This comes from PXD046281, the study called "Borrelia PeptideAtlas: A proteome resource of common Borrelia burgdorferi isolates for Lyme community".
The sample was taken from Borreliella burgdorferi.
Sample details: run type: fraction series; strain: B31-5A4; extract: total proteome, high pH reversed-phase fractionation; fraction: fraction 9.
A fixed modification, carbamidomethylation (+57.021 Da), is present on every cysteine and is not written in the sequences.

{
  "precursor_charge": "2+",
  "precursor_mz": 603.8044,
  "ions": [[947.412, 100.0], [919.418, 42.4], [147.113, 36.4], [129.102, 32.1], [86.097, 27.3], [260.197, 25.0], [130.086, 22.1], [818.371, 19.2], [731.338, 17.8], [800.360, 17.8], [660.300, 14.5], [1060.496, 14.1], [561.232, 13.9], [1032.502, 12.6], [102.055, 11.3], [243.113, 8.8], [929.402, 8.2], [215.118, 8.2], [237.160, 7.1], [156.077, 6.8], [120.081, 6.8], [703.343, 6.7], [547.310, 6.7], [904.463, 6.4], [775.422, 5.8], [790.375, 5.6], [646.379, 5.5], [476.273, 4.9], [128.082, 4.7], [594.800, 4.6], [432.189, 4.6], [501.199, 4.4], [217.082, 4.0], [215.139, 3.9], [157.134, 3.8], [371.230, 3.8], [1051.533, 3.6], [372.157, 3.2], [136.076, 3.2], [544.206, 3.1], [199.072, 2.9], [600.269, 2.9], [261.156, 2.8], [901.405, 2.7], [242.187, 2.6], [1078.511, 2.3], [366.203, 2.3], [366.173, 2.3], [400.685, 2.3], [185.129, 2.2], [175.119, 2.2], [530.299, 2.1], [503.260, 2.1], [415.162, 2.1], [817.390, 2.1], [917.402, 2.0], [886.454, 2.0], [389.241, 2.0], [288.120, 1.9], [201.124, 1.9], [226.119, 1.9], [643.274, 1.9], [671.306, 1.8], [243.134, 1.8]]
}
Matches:
* M(+15.99)VQIQN(+0.98)SEIK (confidence 70%)
* M(+15.99)VQ(+0.98)IQNSEIK (confidence 15%)
* M(+15.99)VQIQ(+0.98)NSEIK (confidence 10%)
Measured neutral mass: 1205.594 Da
Marked peaks for the first candidate: {"86.097": "imm. L/I", "102.055": "imm. E", "129.102": "y1-H2O", "130.086": "y1-NH3", "147.113": "y1", "199.072": "internal-SE-H2O", "215.139": "internal-EI-CO", "217.082": "internal-SE", "242.187": "y2-H2O", "243.134": "internal-EI", "260.197": "y2", "371.230": "y3-H2O", "389.241": "y3", "476.273": "y4", "594.800": "precursor-H2O++", "703.343": "a6", "731.338": "b6", "790.375": "a7", "800.360": "b7-H2O", "818.371": "b7", "919.418": "a8", "929.402": "b8-H2O", "947.412": "b8", "1032.502": "a9", "1060.496": "b9"}